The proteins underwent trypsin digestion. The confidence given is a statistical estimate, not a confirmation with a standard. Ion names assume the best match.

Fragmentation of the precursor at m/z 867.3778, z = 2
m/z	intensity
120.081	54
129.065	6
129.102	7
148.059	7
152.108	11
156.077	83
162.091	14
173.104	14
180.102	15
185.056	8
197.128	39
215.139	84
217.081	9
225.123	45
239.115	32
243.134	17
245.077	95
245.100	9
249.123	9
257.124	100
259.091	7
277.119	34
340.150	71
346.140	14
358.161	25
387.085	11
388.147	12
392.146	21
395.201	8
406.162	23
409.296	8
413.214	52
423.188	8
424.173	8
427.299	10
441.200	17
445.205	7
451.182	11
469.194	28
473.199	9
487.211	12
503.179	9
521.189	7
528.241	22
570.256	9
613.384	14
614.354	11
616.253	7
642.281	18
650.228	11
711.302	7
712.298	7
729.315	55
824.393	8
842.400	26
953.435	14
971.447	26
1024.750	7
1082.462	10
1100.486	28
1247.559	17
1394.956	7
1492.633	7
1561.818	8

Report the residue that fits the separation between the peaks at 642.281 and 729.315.
For a gap of 87.034, the match is serine (S), with residue mass 87.032.

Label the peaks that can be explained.
y1 +H (156.077), y2 +T (257.124), y4 +GV (413.214), y5 +D (528.241), y6 +N (642.281), y7 +S (729.315), y8 +L (842.400), y9 +E (971.447), y10 +E (1100.486), y11 +F (1247.559), b2 +EL (243.134), b3 +D (358.161), y2-H2O (239.115), y4-H2O (395.201), y7-H2O (711.302), y8-H2O (824.393), y9-H2O (953.435), b2-H2O (225.123), b3-H2O (340.150), b4-H2O (469.194), a2 (215.139), internal-DE-CO (217.081), internal-DE (245.077), internal-EF-CO (249.123), internal-EE (259.091), internal-EF (277.119), internal-DEF (392.146), internal-EFE (406.162), internal-DEFE (521.189), immonium F (120.081)

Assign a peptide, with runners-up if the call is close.
ELDEFEELSNDGVTH - 0.99

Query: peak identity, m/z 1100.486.
The ion at m/z 1100.486 is y10, corresponding to the last 10 residues (EELSNDGVTH), charge 1+.

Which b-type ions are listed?
b2 and b3.

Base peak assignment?
The identity of the m/z 257.124 peak is y2: the last 2 residues (TH), charge 1+.